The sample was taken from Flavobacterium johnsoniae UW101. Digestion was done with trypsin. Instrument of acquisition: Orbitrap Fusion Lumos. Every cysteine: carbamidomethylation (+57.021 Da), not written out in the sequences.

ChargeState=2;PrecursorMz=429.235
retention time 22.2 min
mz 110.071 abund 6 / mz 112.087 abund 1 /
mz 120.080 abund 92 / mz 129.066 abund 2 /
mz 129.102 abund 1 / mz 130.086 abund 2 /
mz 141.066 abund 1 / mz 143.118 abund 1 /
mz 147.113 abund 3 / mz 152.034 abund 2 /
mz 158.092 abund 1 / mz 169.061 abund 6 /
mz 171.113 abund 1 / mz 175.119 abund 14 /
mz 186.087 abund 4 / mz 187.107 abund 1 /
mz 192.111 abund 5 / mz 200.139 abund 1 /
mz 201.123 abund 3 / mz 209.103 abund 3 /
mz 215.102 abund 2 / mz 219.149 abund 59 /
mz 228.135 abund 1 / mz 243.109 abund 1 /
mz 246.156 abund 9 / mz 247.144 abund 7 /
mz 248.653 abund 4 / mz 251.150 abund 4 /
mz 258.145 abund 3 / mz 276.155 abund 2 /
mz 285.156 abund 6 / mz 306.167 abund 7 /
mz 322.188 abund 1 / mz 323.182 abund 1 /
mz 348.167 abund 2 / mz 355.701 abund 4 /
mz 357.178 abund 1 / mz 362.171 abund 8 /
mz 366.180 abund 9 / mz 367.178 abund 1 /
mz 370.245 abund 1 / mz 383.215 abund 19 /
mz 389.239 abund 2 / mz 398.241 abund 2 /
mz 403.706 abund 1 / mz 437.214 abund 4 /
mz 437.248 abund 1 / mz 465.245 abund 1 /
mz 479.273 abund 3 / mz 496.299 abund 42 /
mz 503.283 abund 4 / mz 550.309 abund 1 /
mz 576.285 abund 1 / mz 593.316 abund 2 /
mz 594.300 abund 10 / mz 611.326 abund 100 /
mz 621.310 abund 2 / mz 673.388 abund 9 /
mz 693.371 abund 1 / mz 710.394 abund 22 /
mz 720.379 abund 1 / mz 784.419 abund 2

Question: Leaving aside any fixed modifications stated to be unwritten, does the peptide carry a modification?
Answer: Nope.

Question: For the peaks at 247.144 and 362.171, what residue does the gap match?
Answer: The residue mass of aspartate (D) is 115.027, which matches the gap of 115.027.

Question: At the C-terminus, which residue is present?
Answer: R (arginine).

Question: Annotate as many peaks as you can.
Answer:
ion	m/z
imm H	110.071
imm R-17	112.087
imm F	120.080
y1-17	158.092
y1	175.119
int(VD-28)	187.107
int(HA)	209.103
int(VD)	215.102
a2	219.149
y2	246.156
b2	247.144
y4^2	248.653
int(LH)	251.150
y5^2	306.167
int(LHA)	322.188
y6^2	355.701
b3	362.171
int(DLH)	366.180
y3	383.215
int(DLHA)	437.214
int(VDLH)	465.245
y4-17	479.273
y4	496.299
y5-18	593.316
b5-18	594.300
y5	611.326
y6-17	693.371
y6	710.394

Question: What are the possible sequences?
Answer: FVDLHAR
How sure: 99%
Could also be: none found